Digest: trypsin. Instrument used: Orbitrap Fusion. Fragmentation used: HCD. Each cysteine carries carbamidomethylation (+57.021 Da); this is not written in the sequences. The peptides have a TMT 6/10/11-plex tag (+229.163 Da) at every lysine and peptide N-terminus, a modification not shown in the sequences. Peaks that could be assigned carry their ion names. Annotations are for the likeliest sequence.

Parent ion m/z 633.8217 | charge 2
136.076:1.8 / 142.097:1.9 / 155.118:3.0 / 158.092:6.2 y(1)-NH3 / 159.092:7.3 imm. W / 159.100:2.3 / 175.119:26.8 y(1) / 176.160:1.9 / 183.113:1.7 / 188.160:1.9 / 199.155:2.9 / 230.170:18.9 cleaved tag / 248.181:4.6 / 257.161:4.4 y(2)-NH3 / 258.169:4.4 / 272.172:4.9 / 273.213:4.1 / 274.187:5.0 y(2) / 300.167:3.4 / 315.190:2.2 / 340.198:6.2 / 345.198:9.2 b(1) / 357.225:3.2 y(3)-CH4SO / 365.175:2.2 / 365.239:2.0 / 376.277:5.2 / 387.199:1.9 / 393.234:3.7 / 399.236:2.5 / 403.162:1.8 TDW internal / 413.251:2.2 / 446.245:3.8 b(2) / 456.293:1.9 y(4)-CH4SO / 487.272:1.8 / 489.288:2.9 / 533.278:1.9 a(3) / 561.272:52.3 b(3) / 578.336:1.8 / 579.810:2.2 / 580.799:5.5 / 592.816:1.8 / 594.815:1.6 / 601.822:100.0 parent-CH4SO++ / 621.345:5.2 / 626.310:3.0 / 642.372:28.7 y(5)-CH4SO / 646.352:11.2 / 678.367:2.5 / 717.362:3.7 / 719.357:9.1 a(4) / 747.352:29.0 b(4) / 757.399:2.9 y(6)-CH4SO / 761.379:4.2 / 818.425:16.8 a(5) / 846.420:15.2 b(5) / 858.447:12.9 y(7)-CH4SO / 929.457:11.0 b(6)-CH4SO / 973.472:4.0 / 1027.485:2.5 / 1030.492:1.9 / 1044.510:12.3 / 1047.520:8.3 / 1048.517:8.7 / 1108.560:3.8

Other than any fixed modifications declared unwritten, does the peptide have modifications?
Yes, report oxidation on M6.

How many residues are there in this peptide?
Length: 8 residues.

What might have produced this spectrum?
DTDWVM[Oxidation]VR
Estimated probability: 99%

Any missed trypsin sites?
It has none.

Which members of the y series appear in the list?
y1 and y2.

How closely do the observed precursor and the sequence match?
Theory gives m/z 633.8211; the error is then +0.9 ppm.

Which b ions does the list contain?
b1, b2, b3, b4 and b5.